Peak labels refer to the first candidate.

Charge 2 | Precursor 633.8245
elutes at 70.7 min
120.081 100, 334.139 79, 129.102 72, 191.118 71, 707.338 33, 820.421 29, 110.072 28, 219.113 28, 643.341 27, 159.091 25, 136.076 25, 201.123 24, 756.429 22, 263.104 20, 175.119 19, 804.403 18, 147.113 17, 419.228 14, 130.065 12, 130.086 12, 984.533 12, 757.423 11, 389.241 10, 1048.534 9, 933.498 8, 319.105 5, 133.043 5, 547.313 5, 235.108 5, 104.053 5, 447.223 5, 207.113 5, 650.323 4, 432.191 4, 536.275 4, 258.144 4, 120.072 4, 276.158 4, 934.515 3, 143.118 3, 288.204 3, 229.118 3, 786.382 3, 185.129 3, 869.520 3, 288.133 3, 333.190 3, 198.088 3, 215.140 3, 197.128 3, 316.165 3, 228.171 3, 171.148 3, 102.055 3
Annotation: 120.081 -> imm. F, 334.139 -> b3, 129.102 -> y1-H2O, 191.118 -> a2, 707.338 -> y6, 820.421 -> y7, 219.113 -> b2, 643.341 -> y6-CH4SO, 201.123 -> internal DI-CO, 756.429 -> y7-CH4SO, 263.104 -> internal FD, 147.113 -> y1, 419.228 -> a4, 130.086 -> y1-NH3, 984.533 -> y9-CH4SO, 389.241 -> y3, 1048.534 -> y9, 933.498 -> y8, 319.105 -> internal GNM(+15.99), 235.108 -> internal FD-CO, 104.053 -> imm. M, 447.223 -> b4, 650.323 -> y5, 432.191 -> internal LGNM(+15.99), 536.275 -> y4, 258.144 -> y2-H2O, 276.158 -> y2, 229.118 -> internal DI, 102.055 -> imm. E
Possible peptides:
* AFDILGNM(+15.99)LEK: firm, 99%
Mass error: +1.5 ppm
Explained intensity: 76%
Bonds covered: 9 of 10
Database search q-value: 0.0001
Residues whose order the peaks leave open: A1-F2

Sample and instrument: The sample was obtained from Dreissena polymorpha. The peptides come from proteins digested with trypsin. Note that the instrument was Q Exactive HF.